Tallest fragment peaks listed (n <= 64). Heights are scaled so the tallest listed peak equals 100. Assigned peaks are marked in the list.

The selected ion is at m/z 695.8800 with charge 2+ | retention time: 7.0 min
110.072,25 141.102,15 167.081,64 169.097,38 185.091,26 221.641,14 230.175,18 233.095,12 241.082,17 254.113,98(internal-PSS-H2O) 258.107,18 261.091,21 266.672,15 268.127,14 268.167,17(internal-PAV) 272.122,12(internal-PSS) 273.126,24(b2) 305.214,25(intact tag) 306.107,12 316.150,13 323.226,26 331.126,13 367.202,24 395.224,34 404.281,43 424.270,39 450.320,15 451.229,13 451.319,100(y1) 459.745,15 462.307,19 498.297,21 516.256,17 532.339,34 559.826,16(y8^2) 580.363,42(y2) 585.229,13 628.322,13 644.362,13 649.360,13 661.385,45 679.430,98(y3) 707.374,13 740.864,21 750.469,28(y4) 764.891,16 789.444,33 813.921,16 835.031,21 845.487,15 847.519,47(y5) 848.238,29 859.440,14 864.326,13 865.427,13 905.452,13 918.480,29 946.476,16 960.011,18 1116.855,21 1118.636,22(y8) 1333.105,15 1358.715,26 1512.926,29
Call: [Acetyl]-MVPSSPAVEK[TMTpro]
Posterior probability: 99%
Mods: acetylation on the N-terminus and a TMTpro tag on K10
Molecular formula: C55[13C]7H104N12[15N]2O19S
Precursor mass error: -3.2 ppm
Explained intensity: 33%
Backbone bonds with an ion: 6 of 9
Precursor neutral mass: 1389.745 Da

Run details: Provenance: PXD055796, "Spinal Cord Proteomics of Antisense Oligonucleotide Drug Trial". The sample material stems from Homo sapiens. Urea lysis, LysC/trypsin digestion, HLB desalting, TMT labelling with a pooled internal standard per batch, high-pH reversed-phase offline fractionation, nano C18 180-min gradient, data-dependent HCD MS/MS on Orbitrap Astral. Conditions of this sample: run type: fraction series; material: spinal cord tissue; extract: high-pH reversed-phase peptide fraction; fraction: 62. Peptides were produced with trypsin as the protease. Mass spectrometer Orbitrap Astral, fragmentation HCD.